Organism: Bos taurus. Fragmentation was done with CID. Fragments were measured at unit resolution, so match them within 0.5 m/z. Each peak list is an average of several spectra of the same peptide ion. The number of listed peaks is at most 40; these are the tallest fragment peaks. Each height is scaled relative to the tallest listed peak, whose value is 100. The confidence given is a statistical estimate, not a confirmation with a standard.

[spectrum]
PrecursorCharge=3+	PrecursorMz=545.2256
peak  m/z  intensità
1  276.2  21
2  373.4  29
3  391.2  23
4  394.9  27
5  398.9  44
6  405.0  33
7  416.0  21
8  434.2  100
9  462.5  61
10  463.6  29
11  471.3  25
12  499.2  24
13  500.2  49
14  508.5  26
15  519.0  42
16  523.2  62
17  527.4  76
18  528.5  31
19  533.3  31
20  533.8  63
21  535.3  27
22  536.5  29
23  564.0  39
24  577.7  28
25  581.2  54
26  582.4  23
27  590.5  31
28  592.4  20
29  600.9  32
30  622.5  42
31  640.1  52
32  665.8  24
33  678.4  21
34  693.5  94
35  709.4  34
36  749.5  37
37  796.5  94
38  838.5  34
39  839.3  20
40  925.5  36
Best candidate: YNGVFQECCQAEDK [0.99]
Mods: none
Molecular formula: C68H100N18O25S2
Theoretical neutral mass: 1632.6548 Da
Explained intensity: 48%
Bonds covered: 8 of 13
Stretches of unproven order: Y1-V4, E12-K14
Fragment annotation: 373.4 -> y3-H2O, 391.2 -> y3, 398.9 -> y7(2+), 434.2 -> b4, 462.5 -> y4, 471.3 -> b8(2+), 527.4 -> y9(2+), 590.5 -> y5, 600.9 -> y10(2+), 622.5 -> b11(2+), 693.5 -> y6, 709.4 -> b6, 796.5 -> y7, 838.5 -> b7, 925.5 -> y8